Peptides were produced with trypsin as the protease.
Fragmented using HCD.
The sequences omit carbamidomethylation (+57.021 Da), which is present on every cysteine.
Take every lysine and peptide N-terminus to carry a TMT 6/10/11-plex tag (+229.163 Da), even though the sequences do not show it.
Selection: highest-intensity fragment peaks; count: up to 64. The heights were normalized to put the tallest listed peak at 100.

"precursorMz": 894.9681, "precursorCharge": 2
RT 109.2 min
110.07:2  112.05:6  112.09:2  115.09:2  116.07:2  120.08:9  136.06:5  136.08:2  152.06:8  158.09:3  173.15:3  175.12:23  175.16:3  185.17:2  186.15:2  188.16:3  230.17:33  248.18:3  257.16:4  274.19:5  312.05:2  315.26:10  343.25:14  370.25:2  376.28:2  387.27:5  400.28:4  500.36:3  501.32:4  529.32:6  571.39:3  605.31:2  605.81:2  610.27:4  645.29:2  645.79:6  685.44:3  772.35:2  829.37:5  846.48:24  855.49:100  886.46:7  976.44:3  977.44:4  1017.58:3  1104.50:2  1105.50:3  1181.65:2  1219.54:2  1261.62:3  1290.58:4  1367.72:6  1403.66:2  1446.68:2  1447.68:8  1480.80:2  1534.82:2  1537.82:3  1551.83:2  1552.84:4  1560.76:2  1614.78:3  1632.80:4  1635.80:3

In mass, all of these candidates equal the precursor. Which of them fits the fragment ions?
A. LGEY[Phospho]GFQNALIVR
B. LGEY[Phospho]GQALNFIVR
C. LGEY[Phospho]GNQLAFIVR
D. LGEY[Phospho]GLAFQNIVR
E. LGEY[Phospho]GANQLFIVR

Candidate A. Ion types: b and y; matched: 15 for A, 11 for B, 11 for C, 11 for D and 11 for E.

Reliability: 99%
Peaks accounted for: y1 +R (175.12); y2 +V (274.19); y3 +I (387.27); y4 +L (500.36); y5 +A (571.39); y6 +N (685.44); y9 +GFQ (1017.58); y12 +GEY[Phospho] (1446.68); b1 +L (343.25); b2 +G (400.28); b3 +E (529.32); b4 +Y[Phospho] (772.35); b5 +G (829.37); b6 +F (976.44); b7 +Q (1104.50); y1-NH3 (158.09); y2-NH3 (257.16); y3-NH3 (370.25); a1 (315.26); a3 (501.32); immonium R-NH3 (112.09); immonium F (120.08); immonium Y (136.08); cleaved tag (230.17)